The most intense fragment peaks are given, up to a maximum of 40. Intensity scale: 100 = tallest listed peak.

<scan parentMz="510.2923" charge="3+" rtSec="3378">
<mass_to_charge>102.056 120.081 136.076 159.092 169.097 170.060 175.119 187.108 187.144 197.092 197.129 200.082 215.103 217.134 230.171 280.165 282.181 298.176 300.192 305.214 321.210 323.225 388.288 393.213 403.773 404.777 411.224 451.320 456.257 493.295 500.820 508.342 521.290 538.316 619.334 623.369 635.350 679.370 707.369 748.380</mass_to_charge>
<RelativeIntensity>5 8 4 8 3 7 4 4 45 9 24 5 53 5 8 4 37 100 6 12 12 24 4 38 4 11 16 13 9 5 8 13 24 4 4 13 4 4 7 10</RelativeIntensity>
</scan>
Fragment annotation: {"cleaved tag": 305.214, "b5": 748.380, "y4": 456.257, "imm(E)": 102.056, "y1": 175.119, "b4": 619.334}
Ranking: {"(+304.21)-GDAAEVLLPPSR": "highly likely, 90%"}
Monoisotopic mass: 1527.8581 Da
Mass error: -2.0 ppm
Intensity explained: 8%
Bonds covered: 4 of 11
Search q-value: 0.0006
Measured neutral mass: 1527.855 Da

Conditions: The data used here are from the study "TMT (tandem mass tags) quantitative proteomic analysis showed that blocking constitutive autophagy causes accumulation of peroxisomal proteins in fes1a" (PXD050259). Sample organism: Arabidopsis thaliana. Recorded for this sample: material: seedlings; medium: MS solid medium. Enzymatic digestion was performed using trypsin. How were the spectra acquired? On Q Exactive HF, using HCD.